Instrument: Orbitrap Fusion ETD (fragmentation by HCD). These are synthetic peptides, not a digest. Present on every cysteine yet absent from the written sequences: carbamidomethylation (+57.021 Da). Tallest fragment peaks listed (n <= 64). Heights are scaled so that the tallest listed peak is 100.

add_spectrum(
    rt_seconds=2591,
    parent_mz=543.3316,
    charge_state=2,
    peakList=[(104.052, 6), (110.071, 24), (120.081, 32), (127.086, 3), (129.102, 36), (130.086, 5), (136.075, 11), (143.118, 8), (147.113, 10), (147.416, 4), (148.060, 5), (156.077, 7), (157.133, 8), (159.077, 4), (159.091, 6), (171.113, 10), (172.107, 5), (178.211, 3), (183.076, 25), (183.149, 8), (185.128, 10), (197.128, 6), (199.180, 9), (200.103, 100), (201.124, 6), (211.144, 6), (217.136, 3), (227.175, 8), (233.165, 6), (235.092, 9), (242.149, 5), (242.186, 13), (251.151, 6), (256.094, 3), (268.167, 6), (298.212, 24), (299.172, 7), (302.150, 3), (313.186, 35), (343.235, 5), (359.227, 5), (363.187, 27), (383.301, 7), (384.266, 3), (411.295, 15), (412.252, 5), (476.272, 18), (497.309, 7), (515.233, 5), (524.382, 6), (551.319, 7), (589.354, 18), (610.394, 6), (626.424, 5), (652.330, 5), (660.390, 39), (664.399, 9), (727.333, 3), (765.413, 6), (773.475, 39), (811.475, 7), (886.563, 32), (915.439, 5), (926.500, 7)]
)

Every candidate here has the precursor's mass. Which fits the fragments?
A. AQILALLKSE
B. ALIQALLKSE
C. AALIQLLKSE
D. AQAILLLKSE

Best fit: A
The number of matched b and y ions is 12 for A, 10 for B, 7 for C and 9 for D.

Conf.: 0.99
What each peak is: {"y1": 148.06, "int(LA-CO)": 157.13, "a2": 172.11, "b2-NH3": 183.08, "int(LA)": 185.13, "int(IL-CO)": 199.18, "b2": 200.10, "int(IL)": 227.18, "y2": 235.09, "int(QI)": 242.15, "int(LK)": 242.19, "int(ILA)": 298.21, "b3": 313.19, "y3": 363.19, "int(ILAL)": 411.30, "y4": 476.27, "b5": 497.31, "y5": 589.35, "b6": 610.39, "y6": 660.39, "y7": 773.48, "y8": 886.56}